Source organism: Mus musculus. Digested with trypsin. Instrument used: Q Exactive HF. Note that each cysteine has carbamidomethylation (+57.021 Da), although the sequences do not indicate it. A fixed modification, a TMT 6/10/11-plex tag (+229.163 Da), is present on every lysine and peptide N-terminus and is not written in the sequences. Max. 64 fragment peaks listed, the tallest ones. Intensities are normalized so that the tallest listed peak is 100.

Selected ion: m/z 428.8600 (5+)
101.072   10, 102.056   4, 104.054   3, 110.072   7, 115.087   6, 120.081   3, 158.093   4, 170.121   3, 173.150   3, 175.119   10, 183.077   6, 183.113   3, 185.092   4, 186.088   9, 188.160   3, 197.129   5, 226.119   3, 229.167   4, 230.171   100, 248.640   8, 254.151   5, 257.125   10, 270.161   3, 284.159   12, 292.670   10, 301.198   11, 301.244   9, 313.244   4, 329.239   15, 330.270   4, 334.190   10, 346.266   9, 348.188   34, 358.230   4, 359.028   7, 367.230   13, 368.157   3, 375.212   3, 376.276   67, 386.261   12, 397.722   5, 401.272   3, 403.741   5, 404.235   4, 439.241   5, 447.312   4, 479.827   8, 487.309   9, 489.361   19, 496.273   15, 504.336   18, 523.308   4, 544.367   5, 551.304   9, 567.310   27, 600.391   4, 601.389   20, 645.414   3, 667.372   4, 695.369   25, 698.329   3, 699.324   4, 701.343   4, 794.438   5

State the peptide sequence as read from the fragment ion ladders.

The precursor is at m/z 428.8600, its charge is 5+, and its neutral mass is 2139.264 Da.

y series, reading in from the C-terminus, initial value water plus a proton (19.018):
y1 376.276: +357.258 = K(+229.16)
y2 504.336: +128.060 = Q
y3 601.389: +97.053 = P
From the last y ion to the intact peptide (MH+): 1538.88 = a stretch of undetermined residues

Starting from a proton (1.007), the b series reads from the N-terminus:
b1 367.230: +366.223 = H with the terminal +229.16
b2 496.273: +129.043 = E
b3 567.310: +71.037 = A
b4 695.369: +128.059 = Q
b5 794.438: +99.069 = V

Between the cleavages of b 794.438 and y 601.389, by the precursor mass: 745.45 = a stretch of undetermined residues

These singly charged ions give only part of the sequence: HEAQV{745.45}PQK.

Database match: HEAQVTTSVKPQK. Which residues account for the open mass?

The gap of 745.45 is TTSVK[TMT6plex], calculated 745.454.
The whole peptide comes to 2139.262 Da, against 2139.264 measured.

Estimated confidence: near certain
Fragment ions: 376.28 (y(1)); 504.34 (y(2)); 601.39 (y(3)); 301.20 (y(3)²⁺); 479.83 (y(4)²⁺); 367.23 (b(1)); 496.27 (b(2)); 248.64 (b(2)²⁺); 567.31 (b(3)); 284.16 (b(3)²⁺); 695.37 (b(4)); 348.19 (b(4)²⁺); 794.44 (b(5)); 397.72 (b(5)²⁺); 487.31 (y(2)-NH3); 439.24 (b(6)-H2O²⁺); 667.37 (a(4)); 226.12 (int PQ); 544.37 (int SVK); 645.41 (int TSVK); 101.07 (imm Q); 102.06 (imm E); 110.07 (imm H); 230.17 (cleaved tag)